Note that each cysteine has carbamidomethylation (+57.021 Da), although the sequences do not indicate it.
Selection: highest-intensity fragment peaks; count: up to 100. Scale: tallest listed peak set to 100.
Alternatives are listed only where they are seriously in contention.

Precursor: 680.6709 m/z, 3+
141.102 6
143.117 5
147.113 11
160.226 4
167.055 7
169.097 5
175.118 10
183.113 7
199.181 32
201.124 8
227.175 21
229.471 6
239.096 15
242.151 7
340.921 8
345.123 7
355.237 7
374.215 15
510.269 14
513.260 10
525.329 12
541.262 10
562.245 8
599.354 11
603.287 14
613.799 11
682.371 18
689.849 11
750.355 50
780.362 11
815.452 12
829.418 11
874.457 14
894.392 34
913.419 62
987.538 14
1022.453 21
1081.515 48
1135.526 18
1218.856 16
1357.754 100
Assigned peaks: 175.118 (y1), 374.215 (y3), 541.262 (y9²⁺), 599.354 (b6), 603.287 (y5), 750.355 (y6), 913.419 (y7), 1081.515 (y9)
ID: KVNSAVVTCPAYFNDAQR
Est. probability: 0.90
PTMs: only the fixed ones
Chemical formula: C88H138N26O28S
Share of listed intensity explained: 31%
Protein: Heat shock protein SSC1, mitochondrial (SSC1, P83784)
Protein's organism: Candida albicans
Residues the ladder does not order: K1-V6, V7-C9, P10-A11, N14-D15, A16-Q17

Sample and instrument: Sample: Candida albicans. Glass-bead lysis, then 12% SDS-PAGE with 8 gel fractions per lane and in-gel tryptic digestion. C18 nanoLC with a 92 min gradient on a Q Exactive, DDA top-10 HCD. Reinjections used exclusion lists of the most abundant peptides. Sample details: strain: T0; genotype: wild type; material: cells; medium: YPD; time: exponential phase (OD 1.0-1.5). Digest: trypsin. The measurements were made on Q Exactive.